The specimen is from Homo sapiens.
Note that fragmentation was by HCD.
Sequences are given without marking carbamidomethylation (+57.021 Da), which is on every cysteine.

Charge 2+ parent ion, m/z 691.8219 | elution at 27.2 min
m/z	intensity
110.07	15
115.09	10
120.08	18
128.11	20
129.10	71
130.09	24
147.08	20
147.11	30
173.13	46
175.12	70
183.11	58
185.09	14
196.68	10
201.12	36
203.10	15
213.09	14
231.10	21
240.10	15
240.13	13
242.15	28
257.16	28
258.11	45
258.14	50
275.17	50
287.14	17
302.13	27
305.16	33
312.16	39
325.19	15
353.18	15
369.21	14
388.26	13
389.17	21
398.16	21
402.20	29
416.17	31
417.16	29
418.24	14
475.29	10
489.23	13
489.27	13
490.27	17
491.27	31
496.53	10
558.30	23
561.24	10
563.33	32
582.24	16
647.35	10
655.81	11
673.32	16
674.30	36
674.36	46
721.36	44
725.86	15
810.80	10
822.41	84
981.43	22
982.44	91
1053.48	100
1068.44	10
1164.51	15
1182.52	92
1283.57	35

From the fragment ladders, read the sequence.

The neutral mass is 1381.629 Da for the 2+ precursor at m/z 691.8219.

y series (read from the C-terminus; start 19.018, water plus a proton):
y1 147.08: +128.06 = Q
y? 402.20: +255.12 = a stretch that the mass alone does not identify
y? 558.30: +156.10 = R
y? 721.36: +163.06 = Y
y? 822.41: +101.05 = T
y? 982.44: +160.03 = C(+57.02)
y? 1053.48: +71.04 = A
y? 1182.52: +129.04 = E
y? 1283.57: +101.05 = T
Step from the final y ion to the whole peptide (MH+): 99.07 = V

From a start of one proton (1.007), the b ions read from the N-terminal end:
b2 201.12: +200.11 = tentatively L/I + S, or T + V, order unknown
b? 561.24: +360.12 = a stretch that the mass alone does not identify

These singly charged ions give only part of the sequence: VTEACTYR<255.12>Q.

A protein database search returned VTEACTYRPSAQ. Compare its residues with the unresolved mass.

- PSA: calculated 255.122, observed 255.12
The whole peptide comes to 1381.630 Da, against 1381.629 measured.

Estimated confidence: firm
Marked peaks:
- y1, 147.08
- y4, 402.20
- y5, 558.30
- y6, 721.36
- y7, 822.41
- y8, 982.44
- y9, 1053.48
- y10, 1182.52
- y11, 1283.57
- b2, 201.12
- b5, 561.24
- y3-H2O, 287.14
- y10-H2O, 1164.51
- b2-H2O, 183.11
- b3-H2O, 312.16
- a2, 173.13
- int PS, 185.09
- int TE-CO, 203.10
- int TE-H2O, 213.09
- int TE, 231.10
- int TEA, 302.13